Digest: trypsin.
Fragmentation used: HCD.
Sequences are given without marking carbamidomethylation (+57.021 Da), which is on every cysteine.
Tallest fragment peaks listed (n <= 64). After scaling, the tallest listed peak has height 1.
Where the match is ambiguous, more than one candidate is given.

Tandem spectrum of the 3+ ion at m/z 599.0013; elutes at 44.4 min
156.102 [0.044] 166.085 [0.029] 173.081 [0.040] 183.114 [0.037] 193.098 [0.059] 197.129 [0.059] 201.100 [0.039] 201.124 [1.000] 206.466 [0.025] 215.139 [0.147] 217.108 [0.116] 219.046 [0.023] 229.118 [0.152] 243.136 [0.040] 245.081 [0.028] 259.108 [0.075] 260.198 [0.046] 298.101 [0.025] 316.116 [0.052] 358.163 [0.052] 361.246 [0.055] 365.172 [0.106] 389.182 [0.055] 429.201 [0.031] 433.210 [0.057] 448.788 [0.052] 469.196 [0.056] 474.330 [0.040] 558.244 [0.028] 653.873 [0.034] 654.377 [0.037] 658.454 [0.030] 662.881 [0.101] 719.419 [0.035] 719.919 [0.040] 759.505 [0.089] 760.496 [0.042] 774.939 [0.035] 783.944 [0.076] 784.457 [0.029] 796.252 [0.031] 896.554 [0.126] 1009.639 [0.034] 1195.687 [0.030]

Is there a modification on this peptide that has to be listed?
None.

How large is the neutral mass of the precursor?
By the relation M = (m/z − 1.00728) × 3, M is 1793.982 Da.

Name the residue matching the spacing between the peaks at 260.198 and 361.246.
Observed difference: 101.048. Matching residue: threonine (T). Residue mass: 101.048.

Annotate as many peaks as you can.
260.20 y2+ +LK; 361.25 y3+ +T; 474.33 y4+ +L; 658.45 y6+ +AI; 759.51 y7+ +T; 896.55 y8+ +H; 448.79 y8++; 1009.64 y9+ +I; 1195.69 y11+ +DA; 662.88 y12++ +E; 719.42 y13++ +I; 783.94 y14++ +E; 229.12 b2+ +DI; 358.16 b3+ +E; 653.87 y12-H2O++; 654.38 y12-NH3++; 774.94 y14-H2O++; 201.12 a2+; 197.13 internal LT-H2O; 215.14 internal LT; 243.14 internal IE; 316.12 internal EDA; 429.20 internal IEDA; 719.92 y13++ M+1

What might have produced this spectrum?
DIEIEDAIHTAILTLK (prob. 90%) or DLELEDAIHTAILTLK (prob. 10%)

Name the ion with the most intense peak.
The ion a2+ gives the peak at m/z 201.124; it corresponds to the first 2 residues (DI), charge 1+, minus CO.

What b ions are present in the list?
b2 and b3.